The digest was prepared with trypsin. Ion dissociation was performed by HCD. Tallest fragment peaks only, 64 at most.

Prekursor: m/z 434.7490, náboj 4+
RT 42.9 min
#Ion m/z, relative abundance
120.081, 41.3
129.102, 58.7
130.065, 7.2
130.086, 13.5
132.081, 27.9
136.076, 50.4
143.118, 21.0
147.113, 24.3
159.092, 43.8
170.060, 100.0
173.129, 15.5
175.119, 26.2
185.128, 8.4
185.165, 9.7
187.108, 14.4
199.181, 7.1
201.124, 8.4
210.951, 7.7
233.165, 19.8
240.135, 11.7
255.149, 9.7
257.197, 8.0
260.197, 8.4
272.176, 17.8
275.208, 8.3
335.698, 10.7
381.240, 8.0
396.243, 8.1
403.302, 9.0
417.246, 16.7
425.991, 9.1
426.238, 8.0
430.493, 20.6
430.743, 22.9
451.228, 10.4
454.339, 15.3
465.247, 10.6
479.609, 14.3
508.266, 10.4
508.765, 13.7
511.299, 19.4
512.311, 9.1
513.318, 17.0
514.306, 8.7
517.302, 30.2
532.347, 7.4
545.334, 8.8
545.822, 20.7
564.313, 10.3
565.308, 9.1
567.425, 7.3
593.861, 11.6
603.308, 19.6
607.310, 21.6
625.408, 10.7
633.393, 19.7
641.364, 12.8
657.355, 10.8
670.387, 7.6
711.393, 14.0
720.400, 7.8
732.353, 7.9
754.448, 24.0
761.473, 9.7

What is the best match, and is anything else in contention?
WLLRLEEYTEKKK
Match confidence: 0.99
Close rivals: none in contention

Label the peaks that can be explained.
129.102  y1-H2O
136.076  immonium Y
159.092  immonium W
517.302  y12 3+
147.113  y1
430.743  precursor-NH3 4+ isotope
430.493  precursor-NH3 4+
633.393  y5
272.176  a2
479.609  y11 3+
130.086  y1-NH3
403.302  y3
275.208  y2
257.197  y2-H2O
532.347  y4